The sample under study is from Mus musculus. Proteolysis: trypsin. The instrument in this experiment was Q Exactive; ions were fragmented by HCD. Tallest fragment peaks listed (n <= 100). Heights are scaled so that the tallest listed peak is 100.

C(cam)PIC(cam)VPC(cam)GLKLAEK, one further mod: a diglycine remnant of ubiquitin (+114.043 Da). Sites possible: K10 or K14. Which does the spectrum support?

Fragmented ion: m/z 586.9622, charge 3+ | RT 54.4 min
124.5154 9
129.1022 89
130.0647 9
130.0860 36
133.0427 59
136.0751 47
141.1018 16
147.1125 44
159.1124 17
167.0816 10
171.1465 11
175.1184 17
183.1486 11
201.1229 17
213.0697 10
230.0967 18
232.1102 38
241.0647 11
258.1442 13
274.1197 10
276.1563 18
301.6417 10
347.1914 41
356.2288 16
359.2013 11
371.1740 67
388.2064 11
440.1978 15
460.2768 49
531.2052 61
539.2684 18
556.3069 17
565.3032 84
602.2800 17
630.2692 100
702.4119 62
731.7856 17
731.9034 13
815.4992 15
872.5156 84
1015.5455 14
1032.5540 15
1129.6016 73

Placement on K10 fits y1 at 147.1125, y3 at 347.1914 and y4 at 460.2768; placement on K14 does not. site: K10 | peptide: C(cam)PIC(cam)VPC(cam)GLK(gg)LAEK.

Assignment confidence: near certain, 99%
Identified fragments: 129.10 y1-18; 130.09 y1-17; 133.04 a1; 147.11 y1; 230.10 a2; 258.14 y2-18; 274.12 internal-IC(cam); 276.16 y2; 347.19 y3; 356.23 internal-LK(gg); 371.17 b3; 460.28 y4; 531.21 b4; 556.31 internal-K(gg)LAE; 565.30 y9^2; 602.28 a5; 630.27 b5; 702.41 y5; 815.50 y6; 872.52 y7; 1032.55 y8; 1129.60 y9